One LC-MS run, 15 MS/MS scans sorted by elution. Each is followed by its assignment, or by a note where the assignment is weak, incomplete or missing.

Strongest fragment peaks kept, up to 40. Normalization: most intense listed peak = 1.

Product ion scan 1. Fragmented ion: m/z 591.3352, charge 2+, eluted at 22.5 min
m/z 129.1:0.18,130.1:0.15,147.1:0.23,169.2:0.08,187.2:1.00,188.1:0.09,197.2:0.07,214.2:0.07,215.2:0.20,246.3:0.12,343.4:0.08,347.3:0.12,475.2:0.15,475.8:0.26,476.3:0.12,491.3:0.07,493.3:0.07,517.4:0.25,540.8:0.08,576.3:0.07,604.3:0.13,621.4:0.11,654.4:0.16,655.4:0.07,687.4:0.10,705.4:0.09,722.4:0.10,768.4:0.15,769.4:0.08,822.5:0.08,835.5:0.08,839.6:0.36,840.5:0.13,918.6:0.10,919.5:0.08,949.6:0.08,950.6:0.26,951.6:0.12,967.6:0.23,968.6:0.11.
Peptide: TLQANHGITVK - very high, 99%
Formula: C51H88N16O16; Precursor error: -0.5 ppm; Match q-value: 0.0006; Stretches of unproven order: none
Identified fragments:
ion	m/z
y1-H2O	129.1
y1	147.1
a2	187.2
b2-H2O	197.2
b2	215.2
y2	246.3
b3	343.4
y3	347.3
y5	517.4
y10(2+)	540.8
y6	654.4
y6+i	655.4
b7-NH3	705.4
b7	722.4
y7	768.4
y7+i	769.4
y8-NH3	822.5
b8	835.5
y8	839.6
y8+i	840.5
b9-H2O	918.6
y9-H2O	949.6
y9-NH3	950.6
y9-NH3+i	951.6
y9	967.6
y9+i	968.6

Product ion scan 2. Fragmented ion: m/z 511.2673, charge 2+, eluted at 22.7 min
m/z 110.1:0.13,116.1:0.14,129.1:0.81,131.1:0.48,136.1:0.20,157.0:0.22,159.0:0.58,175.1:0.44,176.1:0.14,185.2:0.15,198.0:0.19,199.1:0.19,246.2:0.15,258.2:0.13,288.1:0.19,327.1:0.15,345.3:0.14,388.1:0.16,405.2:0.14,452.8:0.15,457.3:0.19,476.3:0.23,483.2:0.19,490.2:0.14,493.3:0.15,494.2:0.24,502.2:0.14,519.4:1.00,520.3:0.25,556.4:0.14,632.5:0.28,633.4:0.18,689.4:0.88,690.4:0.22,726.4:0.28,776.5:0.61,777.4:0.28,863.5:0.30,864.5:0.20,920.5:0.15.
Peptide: TGSSGISSGIR - very high, 99%
Formula: C40H72N14O17; Precursor error: +0.1 ppm; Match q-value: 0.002; Stretches of unproven order: none
Identified fragments:
ion	m/z
a2	131.1
y1-H2O	157.0
b2	159.0
y1	175.1
b3	246.2
y2	288.1
y3	345.3
y5	519.4
y5+i	520.3
y6	632.5
y7	689.4
y7+i	690.4
y8	776.5
y8+i	777.4
y9	863.5
y9+i	864.5
y10	920.5

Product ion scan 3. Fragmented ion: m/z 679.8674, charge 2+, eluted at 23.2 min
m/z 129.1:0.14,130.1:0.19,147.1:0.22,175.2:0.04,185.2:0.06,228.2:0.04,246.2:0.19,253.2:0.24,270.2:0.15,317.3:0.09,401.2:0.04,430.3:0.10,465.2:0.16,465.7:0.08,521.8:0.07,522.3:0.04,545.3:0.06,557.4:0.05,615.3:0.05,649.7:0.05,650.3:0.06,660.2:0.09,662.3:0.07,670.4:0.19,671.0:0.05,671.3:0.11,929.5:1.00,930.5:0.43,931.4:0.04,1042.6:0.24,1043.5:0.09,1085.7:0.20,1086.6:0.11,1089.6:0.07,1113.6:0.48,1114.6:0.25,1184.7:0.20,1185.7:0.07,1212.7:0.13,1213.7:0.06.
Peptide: LRPSTDSGDLAVK - very high, 99%
Formula: C57H99N17O21; Precursor error: +0.1 ppm; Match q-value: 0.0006; Stretches of unproven order: L1-R2, P3-D6, S7-D9
Identified fragments:
ion	m/z
y1-H2O	129.1
y1-NH3	130.1
y1	147.1
y2-H2O	228.2
y2	246.2
b2-NH3	253.2
b2	270.2
y3	317.3
y4	430.3
b9(2+)	465.2
b10(2+)	521.8
b11(2+)	557.4
b6	670.4
parent-H2O(2+)	671.0
b9	929.5
b9+i	930.5
b10	1042.6
b10+i	1043.5
a11	1085.7
y11	1089.6
b11	1113.6
b11+i	1114.6
a12	1184.7
b12	1212.7
b12+i	1213.7

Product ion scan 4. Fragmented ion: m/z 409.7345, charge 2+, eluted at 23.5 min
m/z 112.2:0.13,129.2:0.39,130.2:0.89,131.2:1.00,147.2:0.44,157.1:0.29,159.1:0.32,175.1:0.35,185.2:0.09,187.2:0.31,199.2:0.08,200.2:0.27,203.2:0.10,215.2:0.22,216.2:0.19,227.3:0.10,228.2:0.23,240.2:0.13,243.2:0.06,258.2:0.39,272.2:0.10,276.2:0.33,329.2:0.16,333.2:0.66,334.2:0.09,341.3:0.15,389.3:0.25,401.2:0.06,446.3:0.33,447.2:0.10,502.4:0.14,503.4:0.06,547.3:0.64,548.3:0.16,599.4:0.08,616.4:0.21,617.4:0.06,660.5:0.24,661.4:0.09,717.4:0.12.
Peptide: SAITIGEK - high, 95%
Formula: C35H63N9O13; Precursor error: -0.1 ppm; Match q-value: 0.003; Stretches of unproven order: S1-A2
Identified fragments:
ion	m/z
y1-H2O	129.2
y1-NH3	130.2
a2	131.2
y1	147.2
b2	159.1
y2-H2O	258.2
b3	272.2
y2	276.2
y3	333.2
y4	446.3
y4+i	447.2
y5	547.3
y5+i	548.3
y6	660.5
y6+i	661.4

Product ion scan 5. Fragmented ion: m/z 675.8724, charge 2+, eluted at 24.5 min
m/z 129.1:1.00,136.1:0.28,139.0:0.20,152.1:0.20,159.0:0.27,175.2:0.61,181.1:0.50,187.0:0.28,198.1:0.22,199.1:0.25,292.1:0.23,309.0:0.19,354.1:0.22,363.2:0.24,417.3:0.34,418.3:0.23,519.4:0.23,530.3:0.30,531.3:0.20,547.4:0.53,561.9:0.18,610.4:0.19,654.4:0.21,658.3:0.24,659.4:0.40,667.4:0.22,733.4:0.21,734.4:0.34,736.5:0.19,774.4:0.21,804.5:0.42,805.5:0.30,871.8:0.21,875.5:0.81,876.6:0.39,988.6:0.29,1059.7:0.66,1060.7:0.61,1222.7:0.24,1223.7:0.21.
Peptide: KYAIAAADSTALR - very high, 99%
Formula: C59H99N17O19; Precursor error: -0.0 ppm; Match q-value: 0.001; Stretches of unproven order: A7-L12
Identified fragments:
ion	m/z
imm. Y	136.1
y1	175.2
b2	292.1
b3	363.2
a5	519.4
b5-NH3 or y11(2+)	530.3
y5 or b5	547.4
y7	733.4
y8	804.5
y9	875.5
y9+i	876.6
y10	988.6
y11	1059.7
y12	1222.7
y12+i	1223.7

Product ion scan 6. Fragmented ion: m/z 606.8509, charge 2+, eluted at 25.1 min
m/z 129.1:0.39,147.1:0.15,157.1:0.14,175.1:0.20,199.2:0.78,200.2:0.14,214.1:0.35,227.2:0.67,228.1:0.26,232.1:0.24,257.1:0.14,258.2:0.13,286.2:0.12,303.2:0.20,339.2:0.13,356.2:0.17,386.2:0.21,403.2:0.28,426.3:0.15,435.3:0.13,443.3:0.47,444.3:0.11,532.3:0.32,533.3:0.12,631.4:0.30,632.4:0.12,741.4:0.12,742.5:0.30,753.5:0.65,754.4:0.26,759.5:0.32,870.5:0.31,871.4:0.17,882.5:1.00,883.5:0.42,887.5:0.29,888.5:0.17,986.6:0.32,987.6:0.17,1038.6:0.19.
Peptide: LLVQQVEGAQK - very high, 99%
Formula: C53H93N15O17; Precursor error: -0.1 ppm; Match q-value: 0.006; Stretches of unproven order: G8-Q10
Identified fragments:
ion	m/z
y1-H2O	129.1
y1	147.1
a2	199.2
b2	227.2
y4-NH3	386.2
y4	403.2
a4	426.3
y8-H2O(2+)	435.3
y5	532.3
y5+i	533.3
y6	631.4
y6+i	632.4
y7-H2O	741.4
y7-NH3	742.5
y7	759.5
y8-NH3	870.5
y8-NH3+i	871.4
y8	887.5
y8+i	888.5
y9	986.6
y9+i	987.6

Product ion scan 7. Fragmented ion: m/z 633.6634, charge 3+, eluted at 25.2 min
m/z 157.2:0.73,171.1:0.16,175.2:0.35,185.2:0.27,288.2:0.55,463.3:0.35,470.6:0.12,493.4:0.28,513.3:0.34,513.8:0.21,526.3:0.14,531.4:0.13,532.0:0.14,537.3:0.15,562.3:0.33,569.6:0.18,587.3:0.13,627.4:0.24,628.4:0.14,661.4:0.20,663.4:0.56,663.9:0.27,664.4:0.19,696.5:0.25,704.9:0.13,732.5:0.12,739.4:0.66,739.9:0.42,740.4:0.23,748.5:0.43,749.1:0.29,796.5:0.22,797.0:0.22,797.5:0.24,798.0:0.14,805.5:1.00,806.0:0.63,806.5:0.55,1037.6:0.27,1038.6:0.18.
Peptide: unidentified

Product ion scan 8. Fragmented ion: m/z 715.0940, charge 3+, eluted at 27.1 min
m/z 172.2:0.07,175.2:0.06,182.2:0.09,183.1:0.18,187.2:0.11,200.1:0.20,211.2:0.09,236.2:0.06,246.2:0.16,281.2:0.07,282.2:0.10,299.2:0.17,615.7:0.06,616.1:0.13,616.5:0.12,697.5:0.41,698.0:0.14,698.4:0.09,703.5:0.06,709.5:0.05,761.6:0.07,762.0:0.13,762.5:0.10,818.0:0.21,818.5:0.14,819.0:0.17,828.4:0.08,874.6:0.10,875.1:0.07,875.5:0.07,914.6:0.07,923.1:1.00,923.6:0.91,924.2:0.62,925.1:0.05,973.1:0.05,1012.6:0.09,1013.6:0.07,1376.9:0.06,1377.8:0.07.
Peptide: QAVPILKPQRPIVGTGLEAR - very high, 99%
Formula: C96H167N29O26; Precursor error: -1.6 ppm; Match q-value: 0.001; Stretches of unproven order: Q1-A2, P8-R10, P11-V13, G14-G16, L17-E18
Identified fragments:
ion	m/z
a2	172.2
y1	175.2
b2-H2O	182.2
b2-NH3	183.1
b2	200.1
y2	246.2
b3-H2O	281.2
b3-NH3	282.2
b3	299.2
y17(3+)	616.1
y13(2+)	697.5
y7	703.5
parent-H2O(3+)	709.5
y14(2+)	761.6
y15(2+)	818.0
b16(2+)	828.4
y16(2+)	874.6
y17(2+)	923.1
y18(2+)	973.1
y10	1012.6
y10+i	1013.6
y13-NH3	1376.9

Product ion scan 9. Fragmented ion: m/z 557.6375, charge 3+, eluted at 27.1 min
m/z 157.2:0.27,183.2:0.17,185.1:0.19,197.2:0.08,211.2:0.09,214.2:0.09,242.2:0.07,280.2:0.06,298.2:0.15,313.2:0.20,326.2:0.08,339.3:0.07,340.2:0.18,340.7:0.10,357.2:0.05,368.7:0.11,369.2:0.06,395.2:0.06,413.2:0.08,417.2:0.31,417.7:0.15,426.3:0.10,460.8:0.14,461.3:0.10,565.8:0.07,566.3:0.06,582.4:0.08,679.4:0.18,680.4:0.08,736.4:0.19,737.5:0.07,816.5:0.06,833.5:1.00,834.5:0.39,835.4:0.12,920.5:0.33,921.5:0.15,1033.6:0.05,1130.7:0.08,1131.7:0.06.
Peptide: ALQIDPLSPGPGVHNR - very high, 99%
Formula: C73H119N23O22; Precursor error: +0.4 ppm; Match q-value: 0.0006; Stretches of unproven order: A1-L2, I4-D5, G12-R16
Identified fragments:
ion	m/z
a2 or y1-H2O	157.2
b2	185.1
b3	313.2
y6(2+)	340.2
y7(2+)	368.7
y8(2+)	417.2
b4 or y3	426.3
y9(2+)	460.8
y11(2+)	565.8
y5	582.4
y6	679.4
y6+i	680.4
y7	736.4
y7+i	737.5
y8-NH3	816.5
y8	833.5
y8+i	834.5
y9	920.5
y9+i	921.5
y10	1033.6
y11	1130.7
y11+i	1131.7

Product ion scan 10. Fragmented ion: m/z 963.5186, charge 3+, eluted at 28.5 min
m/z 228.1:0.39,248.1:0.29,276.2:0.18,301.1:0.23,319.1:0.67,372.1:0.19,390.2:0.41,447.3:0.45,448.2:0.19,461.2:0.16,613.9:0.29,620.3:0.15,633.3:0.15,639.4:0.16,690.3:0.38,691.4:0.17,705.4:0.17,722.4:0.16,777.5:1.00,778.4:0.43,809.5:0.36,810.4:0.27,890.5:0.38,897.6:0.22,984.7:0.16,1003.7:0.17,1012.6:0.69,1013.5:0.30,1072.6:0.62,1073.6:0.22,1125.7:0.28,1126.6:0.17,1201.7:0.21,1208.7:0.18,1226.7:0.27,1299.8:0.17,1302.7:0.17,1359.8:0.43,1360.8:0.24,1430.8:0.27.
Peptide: IRQLQEEDITVTVSVESVNKGGM(ox)LVK - low, 60%
Identified fragments:
ion	m/z
b10(2+)	613.9
y6	620.3
b5	639.4
b7	897.6
b8	1012.6
b8+i	1013.5
b9 or y21(2+)	1125.7
b10-H2O	1208.7
b10	1226.7

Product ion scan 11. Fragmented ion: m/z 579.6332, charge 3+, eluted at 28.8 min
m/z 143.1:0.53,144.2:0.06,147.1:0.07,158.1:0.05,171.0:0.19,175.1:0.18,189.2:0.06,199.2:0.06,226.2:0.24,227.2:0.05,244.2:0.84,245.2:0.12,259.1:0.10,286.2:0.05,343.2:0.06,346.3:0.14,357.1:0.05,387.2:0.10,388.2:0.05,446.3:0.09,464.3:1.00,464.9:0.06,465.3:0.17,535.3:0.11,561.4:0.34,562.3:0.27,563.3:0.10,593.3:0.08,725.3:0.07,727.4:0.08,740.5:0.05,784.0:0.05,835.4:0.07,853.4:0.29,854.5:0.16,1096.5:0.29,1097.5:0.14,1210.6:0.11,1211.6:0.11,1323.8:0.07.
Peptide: unknown

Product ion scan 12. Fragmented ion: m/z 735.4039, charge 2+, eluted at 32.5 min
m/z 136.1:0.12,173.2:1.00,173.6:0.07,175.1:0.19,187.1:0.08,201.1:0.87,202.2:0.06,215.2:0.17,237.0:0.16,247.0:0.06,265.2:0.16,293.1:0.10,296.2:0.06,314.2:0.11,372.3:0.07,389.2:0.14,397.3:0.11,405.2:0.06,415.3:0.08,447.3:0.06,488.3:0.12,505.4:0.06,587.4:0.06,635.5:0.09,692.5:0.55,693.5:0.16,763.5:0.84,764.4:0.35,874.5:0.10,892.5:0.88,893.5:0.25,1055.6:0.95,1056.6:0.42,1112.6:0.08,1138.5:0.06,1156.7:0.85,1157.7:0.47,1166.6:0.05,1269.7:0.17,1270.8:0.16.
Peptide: SLLTYEAGFVTLR - very high, 99%
Formula: C68H108N16O20; Precursor error: +0.5 ppm; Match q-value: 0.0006; Stretches of unproven order: S1-L2, G8-F9, T11-L12
Identified fragments:
ion	m/z
imm. Y	136.1
a2	173.2
y1	175.1
b2	201.1
b3-H2O	296.2
b3	314.2
y3-NH3	372.3
y3	389.2
b4-H2O	397.3
b4	415.3
y4	488.3
y5 or y11(2+)	635.5
y6	692.5
y6+i	693.5
y7	763.5
y7+i	764.4
y8-H2O	874.5
y8	892.5
y8+i	893.5
y9	1055.6
y9+i	1056.6
y10-H2O	1138.5
y10	1156.7
y10+i	1157.7
y11	1269.7
y11+i	1270.8

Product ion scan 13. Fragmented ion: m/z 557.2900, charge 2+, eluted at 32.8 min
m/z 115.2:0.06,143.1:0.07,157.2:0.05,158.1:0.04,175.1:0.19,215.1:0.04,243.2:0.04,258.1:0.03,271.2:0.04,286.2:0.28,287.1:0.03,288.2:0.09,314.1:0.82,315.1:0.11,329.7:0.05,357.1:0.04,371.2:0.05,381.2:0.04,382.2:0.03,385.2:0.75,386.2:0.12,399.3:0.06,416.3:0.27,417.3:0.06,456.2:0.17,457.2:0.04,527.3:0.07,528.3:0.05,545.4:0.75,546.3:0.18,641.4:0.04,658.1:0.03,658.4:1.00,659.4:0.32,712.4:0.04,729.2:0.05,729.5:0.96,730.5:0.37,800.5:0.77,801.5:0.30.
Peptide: GGQAAARTPER - low, 45%
Identified fragments:
ion	m/z
b2	115.2
y1-H2O	157.2
y1	175.1
a3	215.1
b3	243.2
a4 or y2-H2O	286.2
b4	314.1
y5(2+)	329.7
b5	385.2
b5+i	386.2
b6	456.2
b6+i	457.2
y5-NH3	641.4
y5	658.4
y5+i	659.4
y6-NH3	712.4
y6	729.5
y6+i	730.5
y7	800.5
y7+i	801.5

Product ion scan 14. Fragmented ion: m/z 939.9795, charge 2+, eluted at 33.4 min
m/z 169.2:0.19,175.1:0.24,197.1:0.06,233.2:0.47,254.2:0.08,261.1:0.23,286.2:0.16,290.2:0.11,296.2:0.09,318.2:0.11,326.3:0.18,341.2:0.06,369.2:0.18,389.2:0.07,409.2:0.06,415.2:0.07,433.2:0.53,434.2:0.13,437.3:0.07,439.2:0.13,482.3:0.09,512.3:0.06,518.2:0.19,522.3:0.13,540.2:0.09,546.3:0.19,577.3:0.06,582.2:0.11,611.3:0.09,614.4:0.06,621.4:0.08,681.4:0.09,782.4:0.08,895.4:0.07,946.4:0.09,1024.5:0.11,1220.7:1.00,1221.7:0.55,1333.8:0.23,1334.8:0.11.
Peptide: M(ox)IGDIIPVEITVYEDR - very high, 99%
Formula: C83H135N19O28S; Precursor error: -0.0 ppm; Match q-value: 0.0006; Stretches of unproven order: M1-I2, P7-V8, Y13-D15
Identified fragments:
ion	m/z
y1	175.1
a2	233.2
b2	261.1
y2 or a3	290.2
b3	318.2
b4-H2O	415.2
b4	433.2
b4+i	434.2
a5	518.2
b5	546.3
y4	582.2
y5	681.4
y6	782.4
y7	895.4
y8	1024.5
y10	1220.7
y10+i	1221.7
y11	1333.8
y11+i	1334.8

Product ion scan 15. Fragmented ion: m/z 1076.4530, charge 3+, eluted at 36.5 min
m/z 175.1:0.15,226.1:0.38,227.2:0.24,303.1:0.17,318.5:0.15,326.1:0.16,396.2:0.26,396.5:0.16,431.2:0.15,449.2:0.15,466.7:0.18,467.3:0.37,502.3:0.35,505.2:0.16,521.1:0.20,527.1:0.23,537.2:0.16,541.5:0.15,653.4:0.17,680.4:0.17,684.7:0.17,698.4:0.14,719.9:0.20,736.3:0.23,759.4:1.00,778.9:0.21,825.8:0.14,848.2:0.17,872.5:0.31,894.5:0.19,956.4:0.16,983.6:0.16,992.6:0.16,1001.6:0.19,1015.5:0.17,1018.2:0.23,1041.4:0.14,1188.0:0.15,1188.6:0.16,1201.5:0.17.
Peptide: unknown

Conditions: The sample derives from Chlamydomonas reinhardtii. Cryo-ground cells, digitonin solubilization, anti-FLAG magnetic bead pull-down with 3xFLAG peptide elution, short SDS-PAGE, in-gel trypsin digestion; nanoLC C18 30-min gradient, Orbitrap Fusion Lumos DDA positive mode, HCD ion-trap MS2. The sample: material: cells; genotype: expressing Venus-3xFLAG-tagged chloroplast protein; treatment: anti-FLAG affinity purification; medium: TP medium, air bubbling, 150 umol photons m-2 s-1 light; extract: FLAG pull-down eluate, in-gel tryptic digest. Digest: trypsin. The instrument was Orbitrap Fusion Lumos. Fragment tolerance: 0.5 m/z.